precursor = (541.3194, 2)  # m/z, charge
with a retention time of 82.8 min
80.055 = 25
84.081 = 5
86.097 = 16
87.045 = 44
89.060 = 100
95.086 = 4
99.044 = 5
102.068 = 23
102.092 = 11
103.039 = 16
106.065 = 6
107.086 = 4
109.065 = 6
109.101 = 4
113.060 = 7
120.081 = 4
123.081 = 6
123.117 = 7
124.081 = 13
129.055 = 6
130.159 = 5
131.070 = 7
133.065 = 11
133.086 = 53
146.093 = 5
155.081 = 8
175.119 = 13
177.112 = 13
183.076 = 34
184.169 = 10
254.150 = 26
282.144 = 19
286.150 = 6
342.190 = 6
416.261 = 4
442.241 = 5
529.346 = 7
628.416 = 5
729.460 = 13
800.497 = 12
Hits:
1. (+27.99)-GPVATVLIQR (0.80)
Measured neutral mass: 1080.624 Da
Peaks accounted for:
imm(L/I)	86.097
a2	155.081
y1	175.119
b2	183.076
a3	254.150
b3	282.144
y2-NH3	286.150
y3	416.261
y4	529.346
y5	628.416
y6	729.460
y7	800.497

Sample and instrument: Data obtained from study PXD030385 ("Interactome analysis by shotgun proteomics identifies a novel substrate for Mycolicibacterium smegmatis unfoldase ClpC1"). Sample source (organism): Mycolicibacterium smegmatis MC2 155. The sample: strain: MC2155; treatment: anti-FLAG co-immunoprecipitation. Proteolysis was carried out with trypsin. MS/MS acquired on Q Exactive.